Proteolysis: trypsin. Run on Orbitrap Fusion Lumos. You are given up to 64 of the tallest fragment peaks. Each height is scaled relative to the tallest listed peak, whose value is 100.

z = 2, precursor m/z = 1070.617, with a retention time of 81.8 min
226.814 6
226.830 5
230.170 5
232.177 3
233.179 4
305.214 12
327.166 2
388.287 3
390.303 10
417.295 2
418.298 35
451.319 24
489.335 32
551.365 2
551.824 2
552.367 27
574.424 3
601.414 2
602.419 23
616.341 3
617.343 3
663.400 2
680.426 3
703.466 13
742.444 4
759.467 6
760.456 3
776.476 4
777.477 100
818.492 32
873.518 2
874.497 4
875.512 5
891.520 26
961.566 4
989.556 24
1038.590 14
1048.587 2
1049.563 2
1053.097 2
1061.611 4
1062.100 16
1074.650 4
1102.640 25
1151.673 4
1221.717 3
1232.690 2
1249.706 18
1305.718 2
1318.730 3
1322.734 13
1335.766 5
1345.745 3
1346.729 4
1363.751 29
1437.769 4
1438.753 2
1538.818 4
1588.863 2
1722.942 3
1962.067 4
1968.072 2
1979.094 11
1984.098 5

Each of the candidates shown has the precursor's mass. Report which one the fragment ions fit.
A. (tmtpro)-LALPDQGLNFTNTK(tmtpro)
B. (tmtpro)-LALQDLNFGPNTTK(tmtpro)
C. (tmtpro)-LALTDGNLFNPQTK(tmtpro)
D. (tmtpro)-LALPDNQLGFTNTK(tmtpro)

C. Looking at matched b and y ions, we get 8 for A, 8 for B, 22 for C and 8 for D.

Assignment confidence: 0.99
Annotation: y(4) (777.477); b(1) (418.298); b(5) (818.492); b(2) (489.335); b(10) (1363.751); y(2) (552.367); y(5) (891.520); b(8) (1102.640); b(7) (989.556); y(1) (451.319); b(3) (602.419); b(9) (1249.706); prec-NH3(2+) (1062.100); y(6) (1038.590); y(9) (1322.734); b(4) (703.466); tag ion (305.214); a(1) (390.303); y(4)-H2O (759.467); b(6) (875.512); y(7) (1151.673); a(8) (1074.650); a(7) (961.566); y(11) (1538.818); y(10) (1437.769); b(10)-NH3 (1346.729); y(5)-NH3 (874.497); prec-H2O(2+) (1061.611); y(3) (680.426); a(3) (574.424); a(9) (1221.717); y(4)-NH3 (760.456); y(13) (1722.942); b(10)-H2O (1345.745); y(3)-NH3 (663.400); y(9)-NH3 (1305.718); b(12) (1588.863); PQT internal (327.166); b(9)-NH3 (1232.690)